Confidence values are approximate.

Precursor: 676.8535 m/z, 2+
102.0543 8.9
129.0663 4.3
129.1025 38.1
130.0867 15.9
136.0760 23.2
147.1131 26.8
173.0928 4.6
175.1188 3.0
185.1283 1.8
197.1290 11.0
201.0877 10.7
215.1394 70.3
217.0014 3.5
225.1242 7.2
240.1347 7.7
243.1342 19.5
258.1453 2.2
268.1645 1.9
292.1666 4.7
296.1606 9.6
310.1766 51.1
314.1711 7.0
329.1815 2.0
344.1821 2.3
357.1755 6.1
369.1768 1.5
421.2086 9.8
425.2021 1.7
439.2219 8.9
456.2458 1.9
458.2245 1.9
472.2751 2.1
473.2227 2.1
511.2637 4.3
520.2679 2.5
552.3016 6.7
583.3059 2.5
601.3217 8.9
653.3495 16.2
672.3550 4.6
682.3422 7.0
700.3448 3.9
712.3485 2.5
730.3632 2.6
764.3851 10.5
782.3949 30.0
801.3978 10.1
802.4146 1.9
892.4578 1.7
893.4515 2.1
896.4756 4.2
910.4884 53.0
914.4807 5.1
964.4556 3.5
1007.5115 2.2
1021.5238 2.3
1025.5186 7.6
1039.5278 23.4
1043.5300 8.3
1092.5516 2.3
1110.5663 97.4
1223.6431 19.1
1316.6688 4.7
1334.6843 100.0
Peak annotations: 1110.5663 -> y9, 215.1394 -> a2, 910.4884 -> y7, 310.1766 -> y2, 129.1025 -> y1-H2O, 782.3949 -> y6, 147.1131 -> y1, 1039.5278 -> y8, 136.0760 -> immonium Y, 243.1342 -> b2, 1223.6431 -> y10, 653.3495 -> y5, 130.0867 -> y1-NH3, 201.0877 -> internal AE, 764.3851 -> y6-H2O, 801.3978 -> b7, 421.2086 -> y3-H2O, 296.1606 -> b3-H2O, 439.2219 -> y3, 102.0543 -> a1, 1043.5300 -> b9, 240.1347 -> internal EK-H2O, 1025.5186 -> b9-H2O, 225.1242 -> b2-H2O, 682.3422 -> b6-H2O, 314.1711 -> b3, 552.3016 -> y4, 914.4807 -> b8, 292.1666 -> y2-H2O, 672.3550 -> a6, 173.0928 -> internal AE-CO, 511.2637 -> y8-H2O^2, 896.4756 -> b8-H2O, 700.3448 -> b6, 520.2679 -> y8^2, 344.1821 -> internal ETL, 1092.5516 -> y9-H2O, 1021.5238 -> y8-H2O, 258.1453 -> internal EK, 893.4515 -> y7-NH3, 473.2227 -> internal ETLE, 472.2751 -> internal KETL, 329.1815 -> internal AEK, 458.2245 -> internal AEKE, 185.1283 -> internal IA, 425.2021 -> b4-H2O
Plausible peptides:
#1 EIAEKETLEYK: high
Intensity explained: 80%
Backbone bonds with an ion: 10 of 10
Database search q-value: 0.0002
Source protein: Dynein axonemal heavy chain 14 (DNAH14, Q0VDD8)
Protein positions: 224-234
Species: Homo sapiens
Order taken from the database: none

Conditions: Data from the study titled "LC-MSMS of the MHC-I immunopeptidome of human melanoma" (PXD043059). Species of origin: Homo sapiens. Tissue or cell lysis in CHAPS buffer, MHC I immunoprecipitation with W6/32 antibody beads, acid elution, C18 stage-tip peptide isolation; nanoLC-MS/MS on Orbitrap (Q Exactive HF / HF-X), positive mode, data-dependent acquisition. The sample: extract: MHC class I immunoprecipitated peptides. No enzymatic digestion preceded the measurement of these peptides.